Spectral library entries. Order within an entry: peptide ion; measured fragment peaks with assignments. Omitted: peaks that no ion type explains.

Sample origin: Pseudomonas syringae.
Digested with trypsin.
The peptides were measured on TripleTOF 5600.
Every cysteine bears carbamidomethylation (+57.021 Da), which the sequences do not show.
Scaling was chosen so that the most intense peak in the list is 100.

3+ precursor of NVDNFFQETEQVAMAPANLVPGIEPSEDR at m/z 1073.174
175.12 11 y1
495.29 18 PANLV internal
500.24 11 y9++
506.23 9 y4
590.26 16 b5
603.27 19 y5
720.29 8 b6-NH3
732.33 11 y6
865.38 8 b7
902.41 9 y8
999.48 100 y9
1098.56 29 y10
1224.54 13 b10
1325.68 12 y12
1352.58 9 b11
1433.65 9 b12-H2O
1451.62 11 b12
1493.76 30 y14
1564.82 17 y15
Chance of being right: 99%

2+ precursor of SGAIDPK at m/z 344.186
145.06 18 b2
147.11 12 y1
216.10 14 b3
226.16 14 y2-H2O
244.17 100 y2
272.16 6 y5++
444.21 28 b5
472.28 18 y4
543.30 17 y5
600.33 29 y6
Chance of being right: 95%

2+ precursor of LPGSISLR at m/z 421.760
201.12 18 SI internal
211.14 13 b2
365.21 100 y7++
375.24 28 y3
488.32 26 y4
575.35 37 y5
614.37 31 y6-H2O
632.36 97 y6
729.42 54 y7
Chance of being right: 99%

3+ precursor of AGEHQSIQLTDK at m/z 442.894
110.07 16 Imm-H
130.08 17 y1-NH3
147.11 16 y1
262.14 29 y2
345.18 18 y3-H2O
363.19 73 y3
395.17 30 b4
476.27 91 y4
586.33 18 y5-H2O
587.30 100 y5-NH3
592.25 50 b6-H2O
604.33 96 y5
610.25 99 b6
628.32 17 y11++
695.35 72 a7
705.32 17 b7-H2O
723.34 32 b7
804.46 16 y7
915.48 14 y8-NH3
1238.61 18 y11-NH3
Chance of being right: 99%